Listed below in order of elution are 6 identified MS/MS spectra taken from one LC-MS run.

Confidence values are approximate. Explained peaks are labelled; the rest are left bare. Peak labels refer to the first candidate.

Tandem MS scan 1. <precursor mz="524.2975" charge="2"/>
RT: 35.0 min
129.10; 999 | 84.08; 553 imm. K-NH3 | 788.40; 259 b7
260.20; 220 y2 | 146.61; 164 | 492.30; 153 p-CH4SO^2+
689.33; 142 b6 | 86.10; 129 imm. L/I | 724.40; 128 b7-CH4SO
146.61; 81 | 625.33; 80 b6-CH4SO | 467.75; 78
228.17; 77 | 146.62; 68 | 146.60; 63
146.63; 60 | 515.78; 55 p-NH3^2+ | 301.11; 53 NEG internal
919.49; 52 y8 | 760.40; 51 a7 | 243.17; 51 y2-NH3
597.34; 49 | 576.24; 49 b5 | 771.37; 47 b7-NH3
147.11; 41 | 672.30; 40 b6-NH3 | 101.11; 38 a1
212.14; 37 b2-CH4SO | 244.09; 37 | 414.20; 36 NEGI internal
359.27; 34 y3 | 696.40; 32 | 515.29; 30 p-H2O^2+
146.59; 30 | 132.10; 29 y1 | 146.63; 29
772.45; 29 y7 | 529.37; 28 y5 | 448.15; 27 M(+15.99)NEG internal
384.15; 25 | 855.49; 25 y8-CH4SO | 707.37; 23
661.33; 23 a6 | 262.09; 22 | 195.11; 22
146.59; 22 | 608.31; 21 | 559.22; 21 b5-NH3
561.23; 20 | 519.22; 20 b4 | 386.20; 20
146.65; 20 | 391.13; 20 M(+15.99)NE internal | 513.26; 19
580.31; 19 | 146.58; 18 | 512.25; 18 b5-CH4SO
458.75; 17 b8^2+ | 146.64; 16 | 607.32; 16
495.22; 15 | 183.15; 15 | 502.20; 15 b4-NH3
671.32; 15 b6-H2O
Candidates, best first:
#1 KM(+15.99)NEGIVKL, very high, 99%
Formula: C45H82N12O14S
Error: +1.0 ppm
Matched intensity: 54%
Protein match: Otogelin-like protein (OTOGL, Q3ZCN5)

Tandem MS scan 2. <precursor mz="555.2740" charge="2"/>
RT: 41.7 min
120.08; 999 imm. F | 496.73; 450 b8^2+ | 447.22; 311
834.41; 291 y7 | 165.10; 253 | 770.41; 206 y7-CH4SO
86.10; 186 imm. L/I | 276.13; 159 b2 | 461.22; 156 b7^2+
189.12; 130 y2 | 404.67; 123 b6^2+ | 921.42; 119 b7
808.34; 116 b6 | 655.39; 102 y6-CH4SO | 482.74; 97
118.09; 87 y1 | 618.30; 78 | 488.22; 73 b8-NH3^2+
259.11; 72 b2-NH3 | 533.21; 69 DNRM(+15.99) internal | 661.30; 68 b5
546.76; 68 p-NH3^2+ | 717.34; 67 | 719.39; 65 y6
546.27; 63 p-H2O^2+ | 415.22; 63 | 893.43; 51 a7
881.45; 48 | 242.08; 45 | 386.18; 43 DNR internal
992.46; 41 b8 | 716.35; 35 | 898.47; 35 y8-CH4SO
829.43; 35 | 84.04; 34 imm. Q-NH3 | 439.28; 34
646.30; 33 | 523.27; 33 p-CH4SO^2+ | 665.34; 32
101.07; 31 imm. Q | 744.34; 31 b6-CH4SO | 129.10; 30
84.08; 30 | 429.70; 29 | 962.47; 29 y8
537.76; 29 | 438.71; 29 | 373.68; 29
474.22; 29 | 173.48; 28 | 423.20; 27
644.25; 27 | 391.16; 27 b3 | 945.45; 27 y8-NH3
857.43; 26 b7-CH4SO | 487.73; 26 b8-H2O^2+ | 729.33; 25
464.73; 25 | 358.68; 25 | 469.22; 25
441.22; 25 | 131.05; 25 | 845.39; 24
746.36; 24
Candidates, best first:
#1 FQDNRM(+15.99)IAV, very high, 99%
Formula: C47H76N14O15S
Error: -0.1 ppm
Matched intensity: 71%
Protein match: Large ribosomal subunit protein uL10m (MRPL10, Q7Z7H8)

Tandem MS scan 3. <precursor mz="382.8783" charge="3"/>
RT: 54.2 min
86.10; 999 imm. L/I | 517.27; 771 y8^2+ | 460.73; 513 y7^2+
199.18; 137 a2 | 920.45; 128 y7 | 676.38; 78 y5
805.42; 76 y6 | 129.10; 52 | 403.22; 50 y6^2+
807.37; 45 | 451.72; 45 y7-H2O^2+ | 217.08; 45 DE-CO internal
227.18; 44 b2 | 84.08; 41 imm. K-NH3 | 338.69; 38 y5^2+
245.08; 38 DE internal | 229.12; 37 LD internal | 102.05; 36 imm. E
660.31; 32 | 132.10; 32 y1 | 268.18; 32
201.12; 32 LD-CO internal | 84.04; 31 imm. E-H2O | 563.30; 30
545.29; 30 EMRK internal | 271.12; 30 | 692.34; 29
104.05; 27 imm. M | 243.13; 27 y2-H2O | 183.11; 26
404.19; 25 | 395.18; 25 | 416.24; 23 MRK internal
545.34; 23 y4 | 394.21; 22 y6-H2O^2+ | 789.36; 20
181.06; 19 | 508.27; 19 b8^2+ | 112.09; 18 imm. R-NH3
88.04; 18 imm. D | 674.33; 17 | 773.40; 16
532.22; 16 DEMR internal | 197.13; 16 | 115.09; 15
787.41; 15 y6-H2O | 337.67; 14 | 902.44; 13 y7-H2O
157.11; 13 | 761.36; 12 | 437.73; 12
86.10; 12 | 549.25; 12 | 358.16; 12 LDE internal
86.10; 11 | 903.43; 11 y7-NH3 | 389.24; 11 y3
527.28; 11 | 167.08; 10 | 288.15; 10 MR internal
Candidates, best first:
#1 ILDEMRKEL, very high, 99%
Formula: C49H87N13O16S
Error: +1.4 ppm
Matched intensity: 87%
Protein match: Protein enabled homolog (ENAH, Q8N8S7)

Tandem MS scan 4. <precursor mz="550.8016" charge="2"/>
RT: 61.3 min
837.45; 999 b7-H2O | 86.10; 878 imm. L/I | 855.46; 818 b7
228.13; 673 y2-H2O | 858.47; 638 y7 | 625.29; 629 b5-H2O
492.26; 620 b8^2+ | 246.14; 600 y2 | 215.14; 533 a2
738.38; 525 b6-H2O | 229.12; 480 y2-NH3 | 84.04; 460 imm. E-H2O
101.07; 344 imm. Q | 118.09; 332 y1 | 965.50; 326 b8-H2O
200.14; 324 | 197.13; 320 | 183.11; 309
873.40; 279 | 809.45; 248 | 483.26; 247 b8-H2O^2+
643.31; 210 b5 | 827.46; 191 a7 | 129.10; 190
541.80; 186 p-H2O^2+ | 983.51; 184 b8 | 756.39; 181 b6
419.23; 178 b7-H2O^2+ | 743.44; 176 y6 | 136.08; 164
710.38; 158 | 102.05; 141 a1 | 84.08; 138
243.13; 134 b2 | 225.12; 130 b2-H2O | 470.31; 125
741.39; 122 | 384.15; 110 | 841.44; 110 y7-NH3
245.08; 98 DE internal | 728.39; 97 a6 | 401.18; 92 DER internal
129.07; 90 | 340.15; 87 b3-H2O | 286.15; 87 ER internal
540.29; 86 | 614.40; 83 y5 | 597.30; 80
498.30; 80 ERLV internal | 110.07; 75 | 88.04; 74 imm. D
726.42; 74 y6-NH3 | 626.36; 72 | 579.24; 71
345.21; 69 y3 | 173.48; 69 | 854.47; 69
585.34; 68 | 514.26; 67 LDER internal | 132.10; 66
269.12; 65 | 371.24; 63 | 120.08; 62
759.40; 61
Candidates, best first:
#1 ELDERLVQV, very high, 99%
Formula: C47H81N13O17
Error: +1.2 ppm
Matched intensity: 77%
Protein match: Zinc finger SWIM domain-containing protein 4 (ZSWIM4, Q9H7M6)

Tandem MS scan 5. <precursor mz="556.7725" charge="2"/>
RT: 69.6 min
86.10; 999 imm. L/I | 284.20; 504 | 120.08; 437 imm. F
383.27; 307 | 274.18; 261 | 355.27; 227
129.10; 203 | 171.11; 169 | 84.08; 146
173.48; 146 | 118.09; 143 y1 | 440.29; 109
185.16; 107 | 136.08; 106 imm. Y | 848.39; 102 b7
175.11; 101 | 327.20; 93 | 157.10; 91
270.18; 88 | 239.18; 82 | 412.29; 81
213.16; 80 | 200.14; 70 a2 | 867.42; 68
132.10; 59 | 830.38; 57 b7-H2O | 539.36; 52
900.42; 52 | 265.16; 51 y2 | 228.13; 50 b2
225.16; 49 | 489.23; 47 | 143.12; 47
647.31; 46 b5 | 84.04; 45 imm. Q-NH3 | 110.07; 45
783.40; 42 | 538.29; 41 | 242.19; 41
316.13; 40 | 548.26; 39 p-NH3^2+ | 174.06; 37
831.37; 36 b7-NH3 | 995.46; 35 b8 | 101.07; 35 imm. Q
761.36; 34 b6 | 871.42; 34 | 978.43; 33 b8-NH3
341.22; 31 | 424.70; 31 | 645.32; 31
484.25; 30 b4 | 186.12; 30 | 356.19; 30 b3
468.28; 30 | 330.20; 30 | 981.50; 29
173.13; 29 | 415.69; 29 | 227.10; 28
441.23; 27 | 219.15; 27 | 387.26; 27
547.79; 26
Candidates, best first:
#1 NIQQYNSFV, very high, 99%
Formula: C50H73N13O16
Error: +0.6 ppm
Matched intensity: 38%
Protein match: cAMP-dependent protein kinase type I-alpha regulatory subunit (PRKAR1A, P10644)

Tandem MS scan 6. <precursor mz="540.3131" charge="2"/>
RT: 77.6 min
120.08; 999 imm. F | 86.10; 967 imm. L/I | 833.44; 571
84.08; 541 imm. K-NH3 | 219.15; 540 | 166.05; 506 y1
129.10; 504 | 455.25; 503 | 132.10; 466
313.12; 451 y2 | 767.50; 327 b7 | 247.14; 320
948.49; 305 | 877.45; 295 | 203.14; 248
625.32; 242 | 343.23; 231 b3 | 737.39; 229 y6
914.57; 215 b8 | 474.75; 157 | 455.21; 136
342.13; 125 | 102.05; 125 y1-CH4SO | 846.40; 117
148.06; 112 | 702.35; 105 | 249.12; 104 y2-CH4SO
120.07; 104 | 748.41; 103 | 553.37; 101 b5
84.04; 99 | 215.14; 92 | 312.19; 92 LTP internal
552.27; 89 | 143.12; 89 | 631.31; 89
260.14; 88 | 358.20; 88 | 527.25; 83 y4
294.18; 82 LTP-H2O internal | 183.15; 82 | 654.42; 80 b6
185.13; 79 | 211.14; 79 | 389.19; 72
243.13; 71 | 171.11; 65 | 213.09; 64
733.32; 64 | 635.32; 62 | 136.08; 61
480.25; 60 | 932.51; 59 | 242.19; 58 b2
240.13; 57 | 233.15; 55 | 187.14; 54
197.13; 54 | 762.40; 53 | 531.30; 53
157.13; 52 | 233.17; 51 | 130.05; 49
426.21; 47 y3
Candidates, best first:
#1 KLTPITIFM(+15.99), very high, 99%
Formula: C51H86N10O13S
Error: +1.8 ppm
Matched intensity: 43%
Protein match: Integrin alpha-V (ITGAV, P06756)
Probable second peptide in the scan: FVMKELEAL (2+), giving y1 132.10, y2 203.14, b2 247.14, b5 635.32, b6 748.41, y7 833.44, b7 877.45, y8 932.51, b8 948.49

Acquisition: The sample was sourced from Homo sapiens. Recorded for this sample: run type: fraction series; strain: SK-N-MC expressing HLA-A*02:01; material: cells; health: Ewing sarcoma; treatment: interferon gamma; dose: 100 IU/mL; time: 24 h; extract: HLA class I peptides (bb7.2 immunoprecipitation); fraction: 9. There was no protease digestion in this experiment. Fragment spectra were generated by HCD and measured on Orbitrap Fusion.